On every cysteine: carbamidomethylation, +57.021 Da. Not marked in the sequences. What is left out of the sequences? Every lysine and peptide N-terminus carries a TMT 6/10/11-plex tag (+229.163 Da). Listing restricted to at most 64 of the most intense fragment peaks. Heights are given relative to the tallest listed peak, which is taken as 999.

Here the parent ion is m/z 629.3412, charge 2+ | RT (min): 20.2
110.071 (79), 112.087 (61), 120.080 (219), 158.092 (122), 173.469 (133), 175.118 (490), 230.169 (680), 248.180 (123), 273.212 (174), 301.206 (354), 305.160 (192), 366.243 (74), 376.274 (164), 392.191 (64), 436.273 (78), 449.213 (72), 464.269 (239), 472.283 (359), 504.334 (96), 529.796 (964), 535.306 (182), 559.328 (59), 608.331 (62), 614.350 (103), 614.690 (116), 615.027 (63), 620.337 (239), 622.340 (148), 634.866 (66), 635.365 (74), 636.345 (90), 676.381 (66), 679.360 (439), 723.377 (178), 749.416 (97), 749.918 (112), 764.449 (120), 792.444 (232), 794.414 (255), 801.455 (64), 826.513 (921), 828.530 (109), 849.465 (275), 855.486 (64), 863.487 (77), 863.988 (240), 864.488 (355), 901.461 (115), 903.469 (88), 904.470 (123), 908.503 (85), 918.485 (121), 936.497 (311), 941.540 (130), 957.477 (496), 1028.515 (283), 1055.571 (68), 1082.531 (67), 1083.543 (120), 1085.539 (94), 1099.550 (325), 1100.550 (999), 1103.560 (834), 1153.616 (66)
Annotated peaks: {"y1": 175.118, "y6": 636.345, "y7": 723.377, "y8": 794.414, "y9": 957.477, "b1": 301.206, "b2": 464.269, "b3": 535.306, "b4": 622.340, "b5": 679.360, "b6": 792.444, "b7": 849.465, "b8": 936.497, "y1-NH3": 158.092, "y2-NH3": 305.160, "y3-NH3": 392.191, "y4-NH3": 449.213, "b8-H2O": 918.485, "a1": 273.212, "a2": 436.273, "a6": 764.449, "a8": 908.503, "p-H2O(2+)": 620.337, "imm R-NH3": 112.087, "imm F": 120.080, "intact tag": 230.169}
Sequence: AYASGLGSFR (prob. 99%)
Modified residues: only the fixed ones
Calculated monoisotopic mass: 1256.6716 Da
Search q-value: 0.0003
Source protein: Putative NGG1 interacting factor (CTHT_0016940, G0S2E4)
Location: 176-185
Species: Chaetomium thermophilum
Measured neutral mass: 1256.668 Da
Apparently also in the isolation window: GSKPDDPLTQIVR (3+, m/z 628.70): y7 826.513, b4 828.530, y8 941.540, y10 1153.616

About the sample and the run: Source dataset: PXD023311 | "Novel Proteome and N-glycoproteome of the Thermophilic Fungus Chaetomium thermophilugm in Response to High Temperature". The biological material was derived from Thermochaetoides thermophila. The sample: strain: CGMCC 3.17990; material: mycelium; medium: CCM medium; time: 3 days growth; temperature: 30, 50 and 55 °C mixed in one TMT set; fraction: 8. Digestion was done with trypsin. Instrument: Q Exactive Plus (fragmentation by HCD).